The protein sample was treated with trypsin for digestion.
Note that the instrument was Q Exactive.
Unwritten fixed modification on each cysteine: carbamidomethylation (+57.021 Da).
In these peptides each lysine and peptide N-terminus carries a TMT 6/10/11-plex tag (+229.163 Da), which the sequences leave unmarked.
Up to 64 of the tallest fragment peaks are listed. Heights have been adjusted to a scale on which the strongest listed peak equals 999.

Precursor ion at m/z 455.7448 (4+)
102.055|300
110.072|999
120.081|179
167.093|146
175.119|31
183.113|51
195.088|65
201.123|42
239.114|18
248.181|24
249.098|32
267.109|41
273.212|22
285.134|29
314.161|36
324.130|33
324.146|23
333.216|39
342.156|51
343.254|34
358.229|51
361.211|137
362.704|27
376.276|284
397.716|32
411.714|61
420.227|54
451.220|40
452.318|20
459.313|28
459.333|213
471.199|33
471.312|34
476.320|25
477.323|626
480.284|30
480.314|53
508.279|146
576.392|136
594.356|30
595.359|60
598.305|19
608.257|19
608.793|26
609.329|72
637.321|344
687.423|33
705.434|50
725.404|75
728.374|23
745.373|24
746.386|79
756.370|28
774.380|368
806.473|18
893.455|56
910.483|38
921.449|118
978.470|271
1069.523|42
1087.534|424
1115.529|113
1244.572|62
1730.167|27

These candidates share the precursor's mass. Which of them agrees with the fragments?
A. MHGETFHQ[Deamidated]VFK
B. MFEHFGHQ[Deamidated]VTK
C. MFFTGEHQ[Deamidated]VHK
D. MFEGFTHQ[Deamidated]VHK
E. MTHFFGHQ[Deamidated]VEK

Answer: B
Compare the matched b and y ions: 3 for A, 12 for B, 3 for C, 4 for D and 6 for E.

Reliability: 0.99
Ion assignments:
102.055	E immonium
110.072	H immonium
120.081	F immonium
167.093	int. GH-CO
183.113	int. VT-H2O
195.088	int. GH
201.123	int. VT
239.114	int. EH-CO
249.098	int. EH-H2O
267.109	int. EH
285.134	int. HF
324.130	int. GHQ[Deamidated]
333.216	a1+
342.156	int. HFG
361.211	b1+
376.276	y1+
459.313	y2-H2O+
471.199	int. EHFG
477.323	y2+
480.284	a2+
508.279	b2+
576.392	y3+
609.329	a3+
637.321	b3+
687.423	y4-H2O+
705.434	y4+
746.386	a4+
756.370	b4-H2O+
774.380	b4+
893.455	a5+
910.483	parent++
921.449	b5+
978.470	b6+
1087.534	a7+
1115.529	b7+
1244.572	b8+